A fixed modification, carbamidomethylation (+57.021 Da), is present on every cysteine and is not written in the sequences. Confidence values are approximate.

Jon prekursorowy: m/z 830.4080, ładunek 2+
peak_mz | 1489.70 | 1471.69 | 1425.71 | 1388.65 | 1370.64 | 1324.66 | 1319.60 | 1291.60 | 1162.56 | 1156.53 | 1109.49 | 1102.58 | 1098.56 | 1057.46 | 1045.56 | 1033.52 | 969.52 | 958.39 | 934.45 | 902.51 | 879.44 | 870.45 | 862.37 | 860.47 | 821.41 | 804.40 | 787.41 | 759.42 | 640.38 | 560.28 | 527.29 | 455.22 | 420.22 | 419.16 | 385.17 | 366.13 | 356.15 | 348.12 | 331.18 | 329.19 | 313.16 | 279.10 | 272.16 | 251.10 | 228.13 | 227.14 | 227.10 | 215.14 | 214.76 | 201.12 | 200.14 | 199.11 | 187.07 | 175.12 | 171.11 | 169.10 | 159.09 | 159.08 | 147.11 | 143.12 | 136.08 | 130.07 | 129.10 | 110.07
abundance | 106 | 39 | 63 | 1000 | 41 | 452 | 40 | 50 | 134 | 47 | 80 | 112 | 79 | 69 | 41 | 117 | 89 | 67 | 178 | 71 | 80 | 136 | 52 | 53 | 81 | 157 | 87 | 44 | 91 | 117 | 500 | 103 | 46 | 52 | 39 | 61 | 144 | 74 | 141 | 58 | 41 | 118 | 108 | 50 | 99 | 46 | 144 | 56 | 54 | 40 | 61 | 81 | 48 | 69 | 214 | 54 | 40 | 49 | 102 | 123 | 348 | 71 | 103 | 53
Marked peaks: 175.12 -> y1 +R, 329.19 -> y3 +GP, 527.29 -> y5 +PT, 640.38 -> y6 +L, 787.41 -> y7 +M[Oxidation], 934.45 -> y8 +M[Oxidation], 1033.52 -> y9 +V, 1162.56 -> y10 +E, 1291.60 -> y11 +E, 1489.70 -> y13 +TP, 171.11 -> b2 +GL, 272.16 -> b3 +T, 1388.65 -> b13, 870.45 -> y8-CH4SO, 969.52 -> y9-CH4SO, 1098.56 -> y10-CH4SO, 1324.66 -> y12-CH4SO, 1425.71 -> y13-CH4SO, 1471.69 -> y13-H2O, 1370.64 -> b13-H2O, 143.12 -> a2, 821.41 -> precursor-H2O++, 159.08 -> int. TG, 199.11 -> int. TP, 215.14 -> int. LT, 227.10 -> int. PE, 356.15 -> int. PEE, 455.22 -> int. PEEV
Rank 1: GLTPEEVM[Oxidation]M[Oxidation]LPTGPR
Match probability: 99%
Other candidates: none close
Elemental formula: C70H118N18O24S2
Calculated mass: 1658.8008 Da
Mass error: +0.4 ppm
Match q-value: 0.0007
Order taken from the database: G1-L2, P11-T12

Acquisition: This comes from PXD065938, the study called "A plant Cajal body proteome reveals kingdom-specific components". The analysed material came from Nicotiana benthamiana. Sample details: material: leaf; extract: streptavidin-enriched biotinylated proteins; treatment: biotin labelling; method: Q Exactive HF, top7; pooled peak list. enzyme=trypsin. Note that fragments of known charge are reported as if singly charged.